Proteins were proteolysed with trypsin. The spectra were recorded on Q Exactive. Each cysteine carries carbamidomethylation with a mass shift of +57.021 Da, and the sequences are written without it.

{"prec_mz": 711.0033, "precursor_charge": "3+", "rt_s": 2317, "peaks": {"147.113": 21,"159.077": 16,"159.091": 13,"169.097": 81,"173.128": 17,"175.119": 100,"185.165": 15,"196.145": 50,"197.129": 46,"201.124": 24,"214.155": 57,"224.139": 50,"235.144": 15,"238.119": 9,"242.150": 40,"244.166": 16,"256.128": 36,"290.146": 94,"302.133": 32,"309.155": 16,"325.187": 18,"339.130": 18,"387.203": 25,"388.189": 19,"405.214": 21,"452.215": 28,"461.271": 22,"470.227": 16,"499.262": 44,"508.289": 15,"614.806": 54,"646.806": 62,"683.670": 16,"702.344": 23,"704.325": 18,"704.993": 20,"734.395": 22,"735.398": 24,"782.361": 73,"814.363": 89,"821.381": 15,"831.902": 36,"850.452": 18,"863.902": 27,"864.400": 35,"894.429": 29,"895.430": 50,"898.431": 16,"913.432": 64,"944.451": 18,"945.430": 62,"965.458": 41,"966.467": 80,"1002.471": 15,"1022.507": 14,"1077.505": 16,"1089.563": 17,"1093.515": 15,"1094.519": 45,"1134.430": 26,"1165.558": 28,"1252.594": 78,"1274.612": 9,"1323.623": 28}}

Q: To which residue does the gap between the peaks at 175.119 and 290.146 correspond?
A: gap=115.027; residue=aspartate (D); residue mass=115.027

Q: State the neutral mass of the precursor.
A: 2129.988 Da. Working: subtract the proton mass 1.00728 from the m/z, then multiply by 3.

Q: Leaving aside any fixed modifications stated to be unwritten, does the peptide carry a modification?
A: Yes, the following: oxidation on M14.

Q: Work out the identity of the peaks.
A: 175.119 = y1 +R; 290.146 = y2 +D; 646.806 = y10^2; 704.325 = y11^2 +D; 814.363 = y13^2 +GY; 945.430 = y15^2 +YV; 242.150 = b2 +QL; 405.214 = b3 +Y; 944.451 = y8-64; 614.806 = y10-64^2; 782.361 = y13-64^2; 913.432 = y15-64^2; 224.139 = b2-18; 387.203 = b3-18; 388.189 = b3-17; 821.381 = b7-18; 214.155 = a2; 704.993 = p-18^3

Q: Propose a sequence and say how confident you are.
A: QLYVGYDQRPYVPM(ox)DDR, secure, 99%

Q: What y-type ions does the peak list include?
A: y1, y2, y10, y11, y13 and y15.

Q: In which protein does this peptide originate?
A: Citrate synthase (gltA, Q0RUE9), residues 414 to 430.

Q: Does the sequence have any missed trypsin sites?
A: Zero missed sites.